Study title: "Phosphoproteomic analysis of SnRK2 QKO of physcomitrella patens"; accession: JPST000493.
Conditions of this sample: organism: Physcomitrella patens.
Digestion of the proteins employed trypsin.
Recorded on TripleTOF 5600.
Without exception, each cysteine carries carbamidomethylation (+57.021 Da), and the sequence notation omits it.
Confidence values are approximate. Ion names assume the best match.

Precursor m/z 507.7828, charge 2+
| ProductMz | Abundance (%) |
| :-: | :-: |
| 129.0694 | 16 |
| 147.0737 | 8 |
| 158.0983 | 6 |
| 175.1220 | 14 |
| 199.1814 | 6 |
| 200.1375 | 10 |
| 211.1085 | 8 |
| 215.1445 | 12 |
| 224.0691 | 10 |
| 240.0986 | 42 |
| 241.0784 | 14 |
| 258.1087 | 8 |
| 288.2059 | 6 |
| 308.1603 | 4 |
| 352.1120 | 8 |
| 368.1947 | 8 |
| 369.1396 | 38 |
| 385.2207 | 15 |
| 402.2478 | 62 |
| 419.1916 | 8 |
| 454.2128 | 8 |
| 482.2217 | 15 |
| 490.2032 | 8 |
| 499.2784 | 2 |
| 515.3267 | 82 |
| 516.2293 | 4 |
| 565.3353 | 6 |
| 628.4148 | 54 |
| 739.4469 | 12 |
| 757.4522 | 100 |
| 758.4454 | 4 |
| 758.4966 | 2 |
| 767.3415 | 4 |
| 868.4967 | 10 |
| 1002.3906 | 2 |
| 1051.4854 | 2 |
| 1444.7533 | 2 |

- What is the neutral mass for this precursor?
  It is 1013.551 Da, since (m/z − 1.00728) × 2 gives that value.

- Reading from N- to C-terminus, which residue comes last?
  The residue is arginine (R).

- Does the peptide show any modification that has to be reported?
  No reportable modification.

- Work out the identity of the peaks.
  175.1220 (y1 +R), 288.2059 (y2 +L), 402.2478 (y3 +N), 515.3267 (y4 +I), 628.4148 (y5 +L), 757.4522 (y6 +E), 258.1087 (b2 +EQ), 385.2207 (y3-NH3), 739.4469 (y6-H2O), 868.4967 (y7-NH3), 240.0986 (b2-H2O), 241.0784 (b2-NH3), 369.1396 (b3-H2O), 482.2217 (b4-H2O), 499.2784 (p-NH3^2)

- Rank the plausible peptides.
  EQELINLR
How sure: 99%
Competing matches: n/a

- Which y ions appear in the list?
  y1, y2, y3, y4, y5 and y6.

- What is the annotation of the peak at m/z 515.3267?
  The signal at m/z 515.3267 corresponds to y4, namely the last 4 residues (INLR), charge 1+.

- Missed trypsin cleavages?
  No.

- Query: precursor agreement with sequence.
  The m/z calculates to 507.7826, so the error is +0.5 ppm.